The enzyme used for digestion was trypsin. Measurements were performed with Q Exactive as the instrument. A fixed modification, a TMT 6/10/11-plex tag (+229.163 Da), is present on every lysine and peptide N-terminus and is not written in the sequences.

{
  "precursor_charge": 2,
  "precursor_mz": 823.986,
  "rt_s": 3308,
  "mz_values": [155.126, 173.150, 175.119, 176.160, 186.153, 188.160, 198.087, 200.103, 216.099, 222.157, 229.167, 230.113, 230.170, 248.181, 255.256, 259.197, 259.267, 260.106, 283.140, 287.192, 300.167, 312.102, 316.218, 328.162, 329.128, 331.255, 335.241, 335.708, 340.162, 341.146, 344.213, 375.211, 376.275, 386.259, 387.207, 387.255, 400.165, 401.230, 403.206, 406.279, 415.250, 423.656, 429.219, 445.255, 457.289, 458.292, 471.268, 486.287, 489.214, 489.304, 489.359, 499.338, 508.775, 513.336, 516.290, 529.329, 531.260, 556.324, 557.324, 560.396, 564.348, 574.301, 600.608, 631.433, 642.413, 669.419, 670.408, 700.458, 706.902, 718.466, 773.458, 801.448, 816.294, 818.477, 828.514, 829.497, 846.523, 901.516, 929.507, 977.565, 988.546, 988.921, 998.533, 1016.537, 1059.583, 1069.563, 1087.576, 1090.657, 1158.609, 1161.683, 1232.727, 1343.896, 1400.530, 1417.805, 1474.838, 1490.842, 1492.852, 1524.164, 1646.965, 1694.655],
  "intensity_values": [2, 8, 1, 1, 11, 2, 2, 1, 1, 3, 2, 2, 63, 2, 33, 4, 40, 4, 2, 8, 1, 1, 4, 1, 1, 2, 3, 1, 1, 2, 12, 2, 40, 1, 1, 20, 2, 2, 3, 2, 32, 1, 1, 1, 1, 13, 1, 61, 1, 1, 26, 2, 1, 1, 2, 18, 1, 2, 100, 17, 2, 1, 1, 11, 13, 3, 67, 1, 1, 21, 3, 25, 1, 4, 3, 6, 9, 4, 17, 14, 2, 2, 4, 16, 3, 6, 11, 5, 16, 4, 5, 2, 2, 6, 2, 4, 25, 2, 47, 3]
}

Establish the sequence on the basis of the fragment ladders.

Neutral mass 1645.957 Da (precursor m/z 823.986, 2+).

y ladder, starting at 19.018 for water plus a proton, read from the C-terminus:
y1 376.275: +357.257 = K(+229.16)
y2 489.359: +113.084 = L/I
y3 560.396: +71.037 = A
y4 631.433: +71.037 = A
y5 718.466: +87.033 = S
y6 846.523: +128.057 = Q
y7 977.565: +131.042 = M
y8 1090.657: +113.092 = L/I
y9 1161.683: +71.026 = A
y10 1232.727: +71.044 = A
The last y ion falls 414.24 short of MH+, which corresponds to possibly A + N, or G + Q, after taking off the terminal +229.16

b ladder (N-terminus first), start = proton (1.007):
b1 287.192: +286.185 = G with the terminal +229.16
b2 344.213: +57.021 = G
b3 415.250: +71.037 = A
b4 486.287: +71.037 = A
b5 557.324: +71.037 = A
b6 670.408: +113.084 = L/I
b7 801.448: +131.040 = M
b8 929.507: +128.059 = Q
b9 1016.537: +87.030 = S
b10 1087.576: +71.039 = A
b11 1158.609: +71.033 = A
From: last b ion; to: whole peptide (MH+ - H2O); difference: 470.35 = possibly K(+229.16) + L/I

For the matched peptide, GGAAAIMQSAALK, the calculated mass is 1645.959 Da. These steps cannot tell L from I.

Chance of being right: 99%
Fragment ions:
557.324 b5
670.408 b6
230.170 cleaved tag
486.287 b4
1646.965 prec
376.275 y1
415.250 b3
489.359 y2
801.448 b7
718.466 y5
387.255 a3
529.329 a5
560.396 y3
929.507 b8
1016.537 b9
1158.609 b11
977.565 y7
458.292 a4
642.413 a6
344.213 b2
1087.576 b10
631.433 y4
846.523 y6
287.192 b1
1069.563 b10-H2O
829.497 y6-NH3
1090.657 y8
1232.727 y10
316.218 a2
998.533 b9-H2O
901.516 a8
259.197 a1
260.106 internal-MQ
1161.683 y9
773.458 a7
1059.583 a10
828.514 y6-H2O
988.546 a9
230.113 internal-SAA
198.087 internal-QS-H2O
700.458 y5-H2O
200.103 internal-GAA
387.207 internal-AAIM
216.099 internal-QS